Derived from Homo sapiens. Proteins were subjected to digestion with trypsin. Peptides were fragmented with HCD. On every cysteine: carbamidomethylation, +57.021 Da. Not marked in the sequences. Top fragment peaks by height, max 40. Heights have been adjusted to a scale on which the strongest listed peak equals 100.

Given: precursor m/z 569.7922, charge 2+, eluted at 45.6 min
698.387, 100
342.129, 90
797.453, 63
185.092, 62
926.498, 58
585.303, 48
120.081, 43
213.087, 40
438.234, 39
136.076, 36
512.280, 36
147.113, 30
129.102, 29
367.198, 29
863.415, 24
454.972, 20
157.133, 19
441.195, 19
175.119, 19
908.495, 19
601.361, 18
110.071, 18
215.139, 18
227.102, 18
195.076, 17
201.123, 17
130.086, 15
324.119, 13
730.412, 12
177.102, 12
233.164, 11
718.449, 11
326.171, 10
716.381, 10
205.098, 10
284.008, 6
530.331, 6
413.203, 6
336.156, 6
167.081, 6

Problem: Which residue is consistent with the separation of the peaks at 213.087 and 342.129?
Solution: Peak-to-peak difference 129.042; matches glutamine (Q) with deamidation, residue mass 129.043.

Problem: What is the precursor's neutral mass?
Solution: It is 1137.570 Da, since (m/z − 1.00728) × 2 gives that value.

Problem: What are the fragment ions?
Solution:
mz,ion
147.113,y1 +K
367.198,y3 +GY
438.234,y4 +A
585.303,y5 +F
698.387,y6 +L
797.453,y7 +V
926.498,y8 +Q(+0.98)
512.280,y9^2+ +P
213.087,b2 +DP
342.129,b3 +Q(+0.98)
441.195,b4 +V
129.102,y1-18
130.086,y1-17
195.076,b2-18
324.119,b3-18
185.092,a2
413.203,a4
227.102,int. PQ(+0.98)
326.171,int. PQ(+0.98)V
120.081,immonium F
136.076,immonium Y

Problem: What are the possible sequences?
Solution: DPQ(+0.98)VLFAGYK 99%

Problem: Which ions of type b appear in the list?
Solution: b2, b3 and b4.

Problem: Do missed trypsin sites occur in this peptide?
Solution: The peptide contains none.

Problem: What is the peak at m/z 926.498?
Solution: For m/z 926.498, the assignment is y8: the last 8 residues (QVLFAGYK), charge 1+.

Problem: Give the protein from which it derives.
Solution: DNA-directed RNA polymerase II subunit RPB11-b2 (POLR2J3, Q9H1A7), residues 52 to 61 (shared; other genes: 2).